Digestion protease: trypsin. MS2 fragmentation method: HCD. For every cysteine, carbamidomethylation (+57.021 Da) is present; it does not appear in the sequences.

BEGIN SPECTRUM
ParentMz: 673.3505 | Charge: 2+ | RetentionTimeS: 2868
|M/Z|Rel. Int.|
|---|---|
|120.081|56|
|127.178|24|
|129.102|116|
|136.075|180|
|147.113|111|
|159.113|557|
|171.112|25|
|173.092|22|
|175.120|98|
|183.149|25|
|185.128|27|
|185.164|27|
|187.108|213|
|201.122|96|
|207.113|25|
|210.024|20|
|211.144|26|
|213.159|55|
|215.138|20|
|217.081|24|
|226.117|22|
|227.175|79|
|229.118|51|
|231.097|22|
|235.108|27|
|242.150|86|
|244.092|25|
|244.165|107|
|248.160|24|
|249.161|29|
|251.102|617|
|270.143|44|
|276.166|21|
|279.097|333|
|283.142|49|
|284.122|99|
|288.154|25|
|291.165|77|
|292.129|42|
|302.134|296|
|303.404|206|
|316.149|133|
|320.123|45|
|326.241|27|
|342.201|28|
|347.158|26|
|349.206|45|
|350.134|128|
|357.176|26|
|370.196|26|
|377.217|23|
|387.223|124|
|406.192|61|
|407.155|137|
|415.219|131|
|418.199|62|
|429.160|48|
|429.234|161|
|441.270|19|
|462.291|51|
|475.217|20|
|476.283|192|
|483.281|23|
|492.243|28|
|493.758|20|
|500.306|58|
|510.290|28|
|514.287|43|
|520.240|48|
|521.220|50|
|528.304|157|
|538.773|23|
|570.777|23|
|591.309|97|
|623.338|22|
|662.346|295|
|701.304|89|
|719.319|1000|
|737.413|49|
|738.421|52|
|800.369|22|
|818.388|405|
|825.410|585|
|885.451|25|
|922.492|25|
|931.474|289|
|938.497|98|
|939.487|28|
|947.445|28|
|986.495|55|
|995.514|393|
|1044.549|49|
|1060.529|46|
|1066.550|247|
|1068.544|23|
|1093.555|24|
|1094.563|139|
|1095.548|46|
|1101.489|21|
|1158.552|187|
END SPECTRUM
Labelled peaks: y1 +K (147.113), y3 +GS (291.165), y4 +D (406.192), y5 +D (521.220), y7 +PT (719.319), y8 +V (818.388), y9 +L (931.474), y10 +I (1044.549), b2 +VS (187.108), b3 +D (302.134), b4 +I (415.219), b5 +L (528.304), y1-H2O (129.102), y7-H2O (701.304), y8-H2O (800.369), b3-H2O (284.122), b5-H2O (510.290), b9-H2O (922.492), a2 (159.113), a4 (387.223), a5 (500.306), int SDI (316.149), int ILV (326.241), int DIL (342.201), int PTDD (429.160), int SDIL (429.234), int DILV (441.270)
Peptide call: VSDILVPTDDGSK 0.90
Modifications: none
Monoisotopic mass: 1344.6773 Da
Error: +6.8 ppm
Intensity explained: 42%
Bonds covered: 9 of 12
Measured neutral mass: 1344.686 Da